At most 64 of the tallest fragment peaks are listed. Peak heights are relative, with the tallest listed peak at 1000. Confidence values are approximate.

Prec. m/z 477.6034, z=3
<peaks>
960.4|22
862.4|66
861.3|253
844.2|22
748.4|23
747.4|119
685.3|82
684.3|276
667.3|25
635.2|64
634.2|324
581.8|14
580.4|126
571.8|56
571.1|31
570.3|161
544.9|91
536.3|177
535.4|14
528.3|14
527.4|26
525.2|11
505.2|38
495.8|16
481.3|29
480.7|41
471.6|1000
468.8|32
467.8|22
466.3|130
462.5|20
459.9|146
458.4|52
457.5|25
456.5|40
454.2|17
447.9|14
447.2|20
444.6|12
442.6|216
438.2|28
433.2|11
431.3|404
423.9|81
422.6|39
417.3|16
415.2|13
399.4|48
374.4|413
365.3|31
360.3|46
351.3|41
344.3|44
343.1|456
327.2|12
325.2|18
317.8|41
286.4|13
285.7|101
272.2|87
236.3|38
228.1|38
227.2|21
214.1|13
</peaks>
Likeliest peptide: [+229.1629]-FQELNVQAPR (near certain, 99%)
PTMs: a TMT 6/10/11-plex tag on the N-terminus; Elemental formula: C61[13C]4H104N17[15N]O18; Calculated mass: 1429.7881 Da; Mass error: +0.2 ppm; Intensity explained: 57%; Protein: Leucine-rich glioma-inactivated protein 1 (Lgi1, Q9JIA1); Residues: 514-523; Organism: Mus musculus; Neutral mass: 1429.788 Da
Peak labels: y3 (343.1); b4^2 (374.4); b5^2 (431.3); b3 (634.2); y6 (684.3); b5 (861.3); b7-H2O^2 or b7-NH3^2 (536.3); y5 (570.3); b8^2 (580.4); b4 (747.4); y5^2 (285.7); b7^2 (544.9); y2 (272.2); y6 13C (685.3); b5 13C (862.4); b3 13C (635.2); y7^2 (399.4); b6^2 (480.7); b2 (505.2); y5 13C (571.1); b4 13C (748.4); b6 (960.4)

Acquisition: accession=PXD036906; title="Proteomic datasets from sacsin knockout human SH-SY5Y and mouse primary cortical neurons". The sample was prepared from Mus musculus. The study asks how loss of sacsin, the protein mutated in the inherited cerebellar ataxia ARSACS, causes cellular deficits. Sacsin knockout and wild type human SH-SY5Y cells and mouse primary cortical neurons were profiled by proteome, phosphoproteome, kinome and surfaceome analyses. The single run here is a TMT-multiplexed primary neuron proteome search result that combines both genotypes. The peptides come from proteins digested with trypsin. Method used for fragmentation: CID. Fragment tolerance: 0.5 m/z.